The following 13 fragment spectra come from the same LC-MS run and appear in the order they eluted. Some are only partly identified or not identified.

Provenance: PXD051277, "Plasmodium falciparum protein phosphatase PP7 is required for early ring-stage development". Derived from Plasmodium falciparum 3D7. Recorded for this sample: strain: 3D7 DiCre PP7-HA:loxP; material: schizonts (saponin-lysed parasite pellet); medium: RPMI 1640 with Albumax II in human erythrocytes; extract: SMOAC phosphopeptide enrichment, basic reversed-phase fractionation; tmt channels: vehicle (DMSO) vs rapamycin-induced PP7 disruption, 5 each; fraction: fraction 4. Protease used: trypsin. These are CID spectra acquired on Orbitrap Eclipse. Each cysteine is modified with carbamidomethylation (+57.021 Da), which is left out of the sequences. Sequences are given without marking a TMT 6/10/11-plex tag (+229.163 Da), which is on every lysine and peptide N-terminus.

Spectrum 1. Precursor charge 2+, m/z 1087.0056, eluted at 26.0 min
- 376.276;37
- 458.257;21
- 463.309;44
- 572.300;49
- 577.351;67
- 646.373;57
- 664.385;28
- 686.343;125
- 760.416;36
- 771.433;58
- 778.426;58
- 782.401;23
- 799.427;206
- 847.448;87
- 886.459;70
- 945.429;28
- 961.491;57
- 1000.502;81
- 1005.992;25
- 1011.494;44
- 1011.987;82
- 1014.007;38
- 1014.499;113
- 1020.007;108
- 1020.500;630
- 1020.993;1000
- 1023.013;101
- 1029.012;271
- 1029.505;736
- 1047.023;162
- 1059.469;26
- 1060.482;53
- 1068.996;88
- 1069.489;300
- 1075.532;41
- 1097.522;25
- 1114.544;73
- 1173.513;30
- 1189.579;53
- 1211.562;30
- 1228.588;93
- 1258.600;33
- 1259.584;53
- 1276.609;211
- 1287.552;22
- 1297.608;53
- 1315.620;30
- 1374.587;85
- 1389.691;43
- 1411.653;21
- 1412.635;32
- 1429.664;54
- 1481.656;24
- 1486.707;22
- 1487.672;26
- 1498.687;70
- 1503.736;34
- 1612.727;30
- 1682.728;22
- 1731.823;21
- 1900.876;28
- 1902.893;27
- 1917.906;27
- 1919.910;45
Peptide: NNNNISNNNSNS[+79.9663]NSK
Posterior probability: 0.85
Next best: NNNNISNNNS[+79.9663]NSNSK 0.10
Formula: C76[13C]8H140N27[15N]2O36P
Mass error: +0.2 ppm
Precursor neutral mass: 2171.997 Da
Fragment ions under the best match: y1 = 376.276, y2 = 463.309, y3 = 577.351, y6 = 945.429, y7 = 1059.469, y8 = 1173.513, y9 = 1287.552, y10 = 1374.587, y11 = 1487.672, b2 = 458.257, b3 = 572.300, b4 = 686.343, b5 = 799.427, b6 = 886.459, b7 = 1000.502, b8 = 1114.544, b9 = 1228.588, b10 = 1315.620, b11 = 1429.664, y4-H3PO4 = 646.373, y5-H3PO4 = 760.416, y6-H3PO4 = 847.448, y7-H3PO4 = 961.491, y8-H3PO4 = 1075.532, y9-H3PO4 = 1189.579, y10-H3PO4 = 1276.609, y11-H3PO4 = 1389.691, y12-H3PO4 = 1503.736, y14-H3PO4 = 1731.823, b5-NH3 = 782.401, b8-NH3 = 1097.522, b9-NH3 = 1211.562, b10-H2O = 1297.608, b11-H2O = 1411.653, b11-NH3 = 1412.635, b12-H3PO4 = 1498.687, b13-H3PO4 = 1612.727, a5 = 771.433

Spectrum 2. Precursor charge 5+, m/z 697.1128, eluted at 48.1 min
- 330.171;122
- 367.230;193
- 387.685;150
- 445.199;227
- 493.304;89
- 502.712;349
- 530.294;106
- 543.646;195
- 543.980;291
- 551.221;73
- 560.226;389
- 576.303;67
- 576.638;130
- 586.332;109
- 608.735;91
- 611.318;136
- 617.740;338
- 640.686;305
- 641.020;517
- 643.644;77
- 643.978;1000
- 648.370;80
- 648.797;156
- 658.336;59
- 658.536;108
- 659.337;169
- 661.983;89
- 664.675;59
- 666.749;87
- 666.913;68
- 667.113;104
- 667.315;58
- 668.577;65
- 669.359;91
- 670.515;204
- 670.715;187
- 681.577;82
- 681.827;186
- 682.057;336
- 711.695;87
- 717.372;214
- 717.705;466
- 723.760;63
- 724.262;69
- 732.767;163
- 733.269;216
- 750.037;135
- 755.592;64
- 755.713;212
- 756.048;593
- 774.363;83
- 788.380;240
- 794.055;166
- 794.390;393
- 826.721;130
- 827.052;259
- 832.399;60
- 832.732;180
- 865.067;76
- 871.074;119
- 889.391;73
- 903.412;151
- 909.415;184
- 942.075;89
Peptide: HYEDDDDDDDYQPPRHSS[+79.9663]LPNERK
Posterior probability: 0.45
Next best: HYEDDDDDDDYQPPRHS[+79.9663]SLPNERK 0.45; HYEDDDDDDDY[+79.9663]QPPRHSSLPNERK 0.10
Precursor neutral mass: 3480.528 Da
Fragment ions under the best match: y6++ = 493.304, y12+++ = 576.303, y16+++ = 750.037, y17+++ = 788.380, y18+++ = 826.721, b1 = 367.230, b2 = 530.294, b3 = 659.337, b3++ = 330.171, b4 = 774.363, b4++ = 387.685, b5 = 889.391, b5++ = 445.199, b6++ = 502.712, b7++ = 560.226, b8++ = 617.740, b10++ = 732.767, y8-H2O++ = 611.318, b7-H2O++ = 551.221, b8-H2O++ = 608.735, b10-H2O++ = 723.760, y12+++ 13C = 576.638, b10-H2O++ 13C = 724.262, b10++ 13C = 733.269, y18+++ 13C = 827.052

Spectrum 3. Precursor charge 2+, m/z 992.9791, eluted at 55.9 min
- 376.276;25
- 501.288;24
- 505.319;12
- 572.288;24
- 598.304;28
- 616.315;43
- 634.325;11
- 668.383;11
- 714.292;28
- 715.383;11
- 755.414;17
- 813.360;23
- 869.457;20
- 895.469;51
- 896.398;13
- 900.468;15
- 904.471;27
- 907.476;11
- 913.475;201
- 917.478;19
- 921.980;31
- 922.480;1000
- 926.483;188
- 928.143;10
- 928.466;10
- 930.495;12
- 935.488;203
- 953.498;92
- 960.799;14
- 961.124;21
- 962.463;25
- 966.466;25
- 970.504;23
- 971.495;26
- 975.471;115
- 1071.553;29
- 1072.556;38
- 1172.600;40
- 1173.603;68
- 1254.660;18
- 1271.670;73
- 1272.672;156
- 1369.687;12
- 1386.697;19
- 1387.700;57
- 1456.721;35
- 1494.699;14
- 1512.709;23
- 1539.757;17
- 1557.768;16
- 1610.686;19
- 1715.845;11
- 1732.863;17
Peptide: TTS[+79.9663]DVTTTNSYEK
Posterior probability: 0.45
Next best: T[+79.9663]TSDVTTTNSYEK 0.25; TT[+79.9663]SDVTTTNSYEK 0.20
Precursor neutral mass: 1983.944 Da
Fragment ions under the best match: y1 = 376.276, y2 = 505.319, y3 = 668.383, y4 = 755.414, y5 = 869.457, y6 = 970.504, y7 = 1071.553, y8 = 1172.600, y9 = 1271.670, y10 = 1386.697, b4 = 714.292, b5 = 813.360, b3-H3PO4 = 501.288, b4-H3PO4 = 616.315, b5-H3PO4 = 715.383, b6-H2O = 896.398, b7-H3PO4 = 917.478, y7 13C = 1072.556

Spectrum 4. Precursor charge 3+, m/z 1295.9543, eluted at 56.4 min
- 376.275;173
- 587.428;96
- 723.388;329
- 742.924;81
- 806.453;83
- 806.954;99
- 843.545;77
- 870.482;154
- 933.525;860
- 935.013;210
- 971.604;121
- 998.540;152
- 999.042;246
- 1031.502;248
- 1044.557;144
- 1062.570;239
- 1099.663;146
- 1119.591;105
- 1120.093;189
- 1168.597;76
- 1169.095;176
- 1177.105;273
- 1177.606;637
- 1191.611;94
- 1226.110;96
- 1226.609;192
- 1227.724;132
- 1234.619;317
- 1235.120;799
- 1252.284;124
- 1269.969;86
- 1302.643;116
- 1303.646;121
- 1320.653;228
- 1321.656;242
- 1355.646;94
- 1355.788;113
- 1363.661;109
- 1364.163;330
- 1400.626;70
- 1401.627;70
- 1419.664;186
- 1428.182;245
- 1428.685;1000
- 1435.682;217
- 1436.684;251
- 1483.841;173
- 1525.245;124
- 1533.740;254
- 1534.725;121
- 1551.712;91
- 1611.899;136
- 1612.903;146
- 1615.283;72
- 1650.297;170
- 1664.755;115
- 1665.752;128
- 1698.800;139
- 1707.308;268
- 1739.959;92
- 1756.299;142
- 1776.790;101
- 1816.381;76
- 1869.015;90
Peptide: KQQQQQQQQQQQQNDDEEEPIYS[+79.9663]DK
Posterior probability: 0.99
Formula: C150[13C]12H257N43[15N]3O62P
Mass error: -0.3 ppm
Precursor neutral mass: 3884.841 Da
Fragment ions: y1 = 376.275, y6 = 1031.502, b1 = 587.428, b3 = 843.545, b4 = 971.604, b5 = 1099.663, b6 = 1227.724, b7 = 1355.788, b8 = 1483.841, b9 = 1611.899, b9++ = 806.453, b10 = 1739.959, b10++ = 870.482, b12++ = 998.540, b13++ = 1062.570, b14++ = 1119.591, b15++ = 1177.105, b16++ = 1234.619, b18++ = 1363.661, b19++ = 1428.182, y4-H3PO4 = 723.388, y6-H3PO4 = 933.525, y8-H3PO4 = 1191.611, y9-H3PO4 = 1320.653, y9-H2O = 1400.626, y10-H3PO4 = 1435.682, y12-H3PO4 = 1664.755, b15-NH3++ = 1168.597, b16-NH3++ = 1226.110, b19-NH3++ = 1419.664, b9++ 13C = 806.954, b12++ 13C = 999.042, b14++ 13C = 1120.093, b15-NH3++ 13C = 1169.095, b15++ 13C = 1177.606, b16-NH3++ 13C = 1226.609, b16++ 13C = 1235.120, y9-H3PO4 13C = 1321.656, b18++ 13C = 1364.163, y9-H2O 13C = 1401.627, y10-H3PO4 13C = 1436.684, b9 13C = 1612.903, y12-H3PO4 13C = 1665.752

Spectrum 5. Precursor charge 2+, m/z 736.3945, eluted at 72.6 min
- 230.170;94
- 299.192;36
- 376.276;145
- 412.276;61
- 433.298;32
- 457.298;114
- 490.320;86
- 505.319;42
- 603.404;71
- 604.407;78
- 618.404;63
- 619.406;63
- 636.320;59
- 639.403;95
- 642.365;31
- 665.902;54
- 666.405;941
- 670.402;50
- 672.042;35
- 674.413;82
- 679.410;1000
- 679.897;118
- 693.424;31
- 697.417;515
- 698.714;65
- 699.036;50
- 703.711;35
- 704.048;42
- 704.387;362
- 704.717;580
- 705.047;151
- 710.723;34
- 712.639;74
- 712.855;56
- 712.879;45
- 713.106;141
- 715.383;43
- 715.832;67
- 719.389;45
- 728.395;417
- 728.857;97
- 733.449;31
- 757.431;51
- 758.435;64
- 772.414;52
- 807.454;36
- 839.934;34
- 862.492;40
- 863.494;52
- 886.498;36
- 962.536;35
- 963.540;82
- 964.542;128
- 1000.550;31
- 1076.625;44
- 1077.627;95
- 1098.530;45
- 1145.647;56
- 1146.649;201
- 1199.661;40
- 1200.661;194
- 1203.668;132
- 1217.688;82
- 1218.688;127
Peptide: S[+79.9663]ITEEINK
Posterior probability: 0.90
Formula: C55[13C]8H109N12[15N]2O23P
Mass error: +0.5 ppm
Precursor neutral mass: 1470.774 Da
Fragment ions: y1 = 376.276, y2 = 490.320, y3 = 603.404, y6 = 962.536, b2-H3PO4 = 412.276, b4-H3PO4 = 642.365, whole tag = 230.170

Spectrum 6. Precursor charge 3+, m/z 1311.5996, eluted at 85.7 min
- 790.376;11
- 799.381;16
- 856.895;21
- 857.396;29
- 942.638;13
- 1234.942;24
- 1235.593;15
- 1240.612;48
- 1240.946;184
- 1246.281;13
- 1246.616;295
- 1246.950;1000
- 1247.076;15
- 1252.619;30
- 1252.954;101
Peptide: KIIES[+79.9663]EEETNINS[+79.9663]DDEEEEEEYQRK
Posterior probability: 0.35
Next best: KIIES[+79.9663]EEET[+79.9663]NINSDDEEEEEEYQRK 0.15; KIIESEEET[+79.9663]NINS[+79.9663]DDEEEEEEYQRK 0.10; none of these 0.40
Precursor neutral mass: 3931.777 Da
Fragment ions under the best match: y10++ = 799.381, y11++ = 856.895, b4 = 942.638, y10-H2O++ = 790.376, y11++ 13C = 857.396

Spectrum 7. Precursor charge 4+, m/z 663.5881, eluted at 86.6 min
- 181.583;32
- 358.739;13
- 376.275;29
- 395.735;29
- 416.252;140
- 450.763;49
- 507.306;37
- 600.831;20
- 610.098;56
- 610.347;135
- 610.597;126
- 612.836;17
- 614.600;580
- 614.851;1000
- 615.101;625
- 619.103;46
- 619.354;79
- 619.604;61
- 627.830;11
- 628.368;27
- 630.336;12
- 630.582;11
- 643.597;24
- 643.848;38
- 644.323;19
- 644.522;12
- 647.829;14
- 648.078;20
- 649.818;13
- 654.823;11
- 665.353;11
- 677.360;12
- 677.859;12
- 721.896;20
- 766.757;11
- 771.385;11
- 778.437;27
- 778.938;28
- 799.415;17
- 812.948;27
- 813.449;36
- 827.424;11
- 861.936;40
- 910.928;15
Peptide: KEDS[+79.9663]ILENLNS[+79.9663]REEK
Posterior probability: 0.90
Formula: C98[13C]12H188N25[15N]3O42P2
Mass error: +0.3 ppm
Precursor neutral mass: 2650.323 Da
Fragment ions: y1 = 376.275, y4++ = 395.735, y8++ = 649.818, y11++ = 827.424, y12++ = 910.928, b2++ = 358.739, b3++ = 416.252, b6++ = 612.836, b7++ = 677.360, y8-H3PO4++ = 600.831, y9-H3PO4++ = 665.353, y10-H3PO4++ = 721.896, y11-H3PO4++ = 778.437, y12-H3PO4++ = 861.936, b4-H3PO4++ = 450.763, b5-H3PO4++ = 507.306, b7-H3PO4++ = 628.368, b7++ 13C = 677.859, y11-H3PO4++ 13C = 778.938

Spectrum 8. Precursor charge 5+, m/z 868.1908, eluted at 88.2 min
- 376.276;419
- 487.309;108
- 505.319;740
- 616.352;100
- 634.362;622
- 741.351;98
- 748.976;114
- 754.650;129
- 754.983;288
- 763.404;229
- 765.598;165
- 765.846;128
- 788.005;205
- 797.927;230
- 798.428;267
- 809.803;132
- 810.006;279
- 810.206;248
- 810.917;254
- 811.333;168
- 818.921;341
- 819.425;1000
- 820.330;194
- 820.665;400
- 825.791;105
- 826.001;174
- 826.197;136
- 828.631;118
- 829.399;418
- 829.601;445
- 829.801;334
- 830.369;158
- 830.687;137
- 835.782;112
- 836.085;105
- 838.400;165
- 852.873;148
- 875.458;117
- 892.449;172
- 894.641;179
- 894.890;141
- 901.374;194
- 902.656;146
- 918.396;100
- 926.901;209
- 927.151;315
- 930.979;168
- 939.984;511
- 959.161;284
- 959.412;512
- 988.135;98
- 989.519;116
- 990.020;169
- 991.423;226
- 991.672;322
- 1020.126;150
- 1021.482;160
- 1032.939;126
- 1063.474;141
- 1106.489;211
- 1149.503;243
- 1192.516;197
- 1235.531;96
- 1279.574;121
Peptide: GEHTFNM[+15.9949]NMHNYNNNS[+79.9663]EVELKEEEEEEEK
Posterior probability: 0.45
Next best: GEHTFNMNM[+15.9949]HNYNNNS[+79.9663]EVELKEEEEEEEK 0.35; GEHT[+79.9663]FNM[+15.9949]NMHNYNNNSEVELKEEEEEEEK 0.05
Precursor neutral mass: 4335.918 Da
Fragment ions under the best match: y1 = 376.276, y2 = 505.319, y3 = 634.362, y4 = 763.404, y5 = 892.449, y6 = 1021.482, y8 = 1279.574, y9++ = 818.921, y10++ = 875.458, y11++ = 939.984, y12++ = 989.519, b13++ = 918.396, b18+++ = 820.330, b21+++ = 1020.126, y2-H2O = 487.309, y3-H2O = 616.352, y11-H2O++ = 930.979, b18+++ 13C = 820.665, y12++ 13C = 990.020

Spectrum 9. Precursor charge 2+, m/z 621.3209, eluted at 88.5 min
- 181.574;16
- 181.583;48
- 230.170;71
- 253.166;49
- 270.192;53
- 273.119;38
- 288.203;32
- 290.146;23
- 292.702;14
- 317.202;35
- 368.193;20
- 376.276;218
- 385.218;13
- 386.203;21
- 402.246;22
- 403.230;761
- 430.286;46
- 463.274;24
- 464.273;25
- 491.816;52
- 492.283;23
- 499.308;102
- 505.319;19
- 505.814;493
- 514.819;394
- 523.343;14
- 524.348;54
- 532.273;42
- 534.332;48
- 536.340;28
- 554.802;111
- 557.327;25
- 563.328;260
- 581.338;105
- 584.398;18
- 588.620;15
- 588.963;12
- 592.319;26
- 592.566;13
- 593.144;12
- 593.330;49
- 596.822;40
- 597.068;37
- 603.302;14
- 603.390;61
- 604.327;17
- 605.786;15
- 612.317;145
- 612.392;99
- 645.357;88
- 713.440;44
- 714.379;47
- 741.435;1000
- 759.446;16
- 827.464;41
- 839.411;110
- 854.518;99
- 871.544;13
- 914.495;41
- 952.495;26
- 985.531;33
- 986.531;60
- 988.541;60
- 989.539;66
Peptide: SLS[+79.9663]LEDLR
Posterior probability: 0.55
Next best: SLS[+79.9663]LDELR 0.20; none of these 0.25
Precursor neutral mass: 1240.627 Da
Fragment ions under the best match: y2 = 288.203, y3 = 403.230, y4 = 532.273, y5 = 645.357, b1 = 317.202, b2 = 430.286, b5 = 839.411, y2-H2O = 270.192, y3-H2O = 385.218, y3-NH3 = 386.203, y6-H3PO4 = 714.379, y7-H3PO4 = 827.464, b3-H3PO4 = 499.308, b4-H3PO4 = 612.392, b5-H3PO4 = 741.435, p-H2O++ = 612.317, whole tag = 230.170

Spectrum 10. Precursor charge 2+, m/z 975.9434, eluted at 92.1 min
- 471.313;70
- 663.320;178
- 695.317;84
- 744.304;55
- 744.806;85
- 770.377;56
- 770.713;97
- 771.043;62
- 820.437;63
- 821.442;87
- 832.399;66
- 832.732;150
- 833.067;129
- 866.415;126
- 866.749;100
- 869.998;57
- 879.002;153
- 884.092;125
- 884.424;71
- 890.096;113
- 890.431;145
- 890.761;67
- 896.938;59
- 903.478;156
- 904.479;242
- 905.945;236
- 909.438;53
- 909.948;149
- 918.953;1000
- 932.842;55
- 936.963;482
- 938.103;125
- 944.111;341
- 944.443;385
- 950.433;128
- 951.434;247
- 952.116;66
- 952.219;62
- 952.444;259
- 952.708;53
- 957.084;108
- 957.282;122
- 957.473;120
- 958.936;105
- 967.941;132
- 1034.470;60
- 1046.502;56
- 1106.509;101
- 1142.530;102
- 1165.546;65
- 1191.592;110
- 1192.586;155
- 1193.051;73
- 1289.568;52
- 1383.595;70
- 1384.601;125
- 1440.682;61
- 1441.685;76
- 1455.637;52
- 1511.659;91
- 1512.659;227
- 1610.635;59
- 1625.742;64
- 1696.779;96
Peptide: LGAGYET[+79.9663]SAESWGTGR
Posterior probability: 0.85
Next best: none of these 0.15
Formula: C78[13C]4H125N21[15N]O31P
Mass error: -0.0 ppm
Precursor neutral mass: 1949.872 Da
Fragment ions: y6 = 663.320, y9 = 950.433, b3 = 471.313, b6 = 820.437, b7-H3PO4 = 903.478

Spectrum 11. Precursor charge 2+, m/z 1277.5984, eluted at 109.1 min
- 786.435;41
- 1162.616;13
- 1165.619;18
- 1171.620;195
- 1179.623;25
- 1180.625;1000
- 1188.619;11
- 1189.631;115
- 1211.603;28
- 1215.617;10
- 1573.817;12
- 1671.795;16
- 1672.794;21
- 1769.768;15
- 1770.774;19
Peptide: WAAIDS[+79.9663]SSS[+79.9663]EEEERVIK
Posterior probability: 0.10
Next best: WAAIDS[+79.9663]SS[+79.9663]SEEEERVIK 0.10; WAAIDS[+79.9663]S[+79.9663]SSEEEERVIK 0.10; WAAIDSSS[+79.9663]S[+79.9663]EEEERVIK 0.10; none of these 0.60
Precursor neutral mass: 2553.182 Da
Fragment ions under the best match: b5 = 786.435

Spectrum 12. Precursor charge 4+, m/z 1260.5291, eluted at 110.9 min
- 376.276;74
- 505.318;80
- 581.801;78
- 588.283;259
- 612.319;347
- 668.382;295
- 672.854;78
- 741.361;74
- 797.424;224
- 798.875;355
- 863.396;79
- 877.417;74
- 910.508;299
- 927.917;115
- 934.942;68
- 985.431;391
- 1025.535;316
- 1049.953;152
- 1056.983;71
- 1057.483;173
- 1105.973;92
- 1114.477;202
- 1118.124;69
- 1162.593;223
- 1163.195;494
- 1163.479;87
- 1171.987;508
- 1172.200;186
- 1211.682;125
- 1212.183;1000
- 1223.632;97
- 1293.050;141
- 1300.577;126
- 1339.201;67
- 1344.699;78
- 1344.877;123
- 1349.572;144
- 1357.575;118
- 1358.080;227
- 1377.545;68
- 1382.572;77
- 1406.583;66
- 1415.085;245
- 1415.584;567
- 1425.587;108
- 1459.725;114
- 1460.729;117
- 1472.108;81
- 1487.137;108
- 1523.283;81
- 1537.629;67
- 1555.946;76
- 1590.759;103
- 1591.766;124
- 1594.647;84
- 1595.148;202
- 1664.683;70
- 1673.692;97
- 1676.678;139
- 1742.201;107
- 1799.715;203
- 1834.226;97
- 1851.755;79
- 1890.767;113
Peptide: ENDKYDEEDEEDEEDIEEDNMNYMDS[+79.9663]IHDLEYEK
Posterior probability: 0.99
Formula: C199[13C]12H312N44[15N]3O89PS2
Mass error: +0.9 ppm
Precursor neutral mass: 5038.087 Da
Fragment ions: y1 = 376.276, y2 = 505.318, y3 = 668.382, y4 = 797.424, y5 = 910.508, y6 = 1025.535, y7 = 1162.593, y7++ = 581.801, y15++ = 1105.973, y16++ = 1163.479, y20++ = 1406.583, b3 = 588.283, b6 = 1223.632, b6++ = 612.319, b8++ = 741.361, b9++ = 798.875, b10++ = 863.396, b11++ = 927.917, b12++ = 985.431, b13++ = 1049.953, b14++ = 1114.477, b15++ = 1171.987, b17++ = 1293.050, b18++ = 1357.575, b19++ = 1415.085, b20++ = 1472.108, b21++ = 1537.629, b22++ = 1594.647, y9-H3PO4 = 1344.699, y9-H3PO4++ = 672.854, y10-H3PO4 = 1459.725, y11-H3PO4 = 1590.759, y12-H3PO4++ = 877.417, y15-H3PO4++ = 1056.983, y15-H3PO4++ 13C = 1057.483, b18++ 13C = 1358.080, b19++ 13C = 1415.584, y10-H3PO4 13C = 1460.729, y11-H3PO4 13C = 1591.766, b22++ 13C = 1595.148

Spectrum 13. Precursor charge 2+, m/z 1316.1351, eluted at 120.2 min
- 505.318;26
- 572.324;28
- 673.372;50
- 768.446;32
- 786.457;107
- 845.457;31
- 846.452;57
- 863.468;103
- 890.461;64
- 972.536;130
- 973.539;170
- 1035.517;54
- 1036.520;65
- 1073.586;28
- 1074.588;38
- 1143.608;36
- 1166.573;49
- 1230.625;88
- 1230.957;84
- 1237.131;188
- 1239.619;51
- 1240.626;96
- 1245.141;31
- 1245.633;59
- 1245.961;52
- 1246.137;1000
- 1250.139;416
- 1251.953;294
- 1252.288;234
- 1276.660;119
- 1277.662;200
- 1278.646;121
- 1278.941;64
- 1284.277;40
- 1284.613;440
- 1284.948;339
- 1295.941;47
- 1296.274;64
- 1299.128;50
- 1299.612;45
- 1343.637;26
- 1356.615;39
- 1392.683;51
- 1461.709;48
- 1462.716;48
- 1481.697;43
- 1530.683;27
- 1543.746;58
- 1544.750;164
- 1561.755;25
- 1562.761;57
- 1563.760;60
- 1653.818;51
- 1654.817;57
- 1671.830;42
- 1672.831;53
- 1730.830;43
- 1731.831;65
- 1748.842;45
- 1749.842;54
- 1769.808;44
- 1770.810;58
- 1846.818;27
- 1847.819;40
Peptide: DNLTLWTS[+79.9663]DLQGDQTEEK
Posterior probability: 0.85
Next best: none of these 0.15
Formula: C104[13C]8H178N25[15N]2O43P
Mass error: +1.4 ppm
Precursor neutral mass: 2630.256 Da
Fragment ions: y2 = 505.318, y5 = 863.468, y7 = 1035.517, y9 = 1276.660, b3 = 572.324, b4 = 673.372, b5 = 786.457, b6 = 972.536, b7 = 1073.586, y5-H2O = 845.457, y12-H3PO4 = 1561.755, b5-H2O = 768.446, y7 13C = 1036.520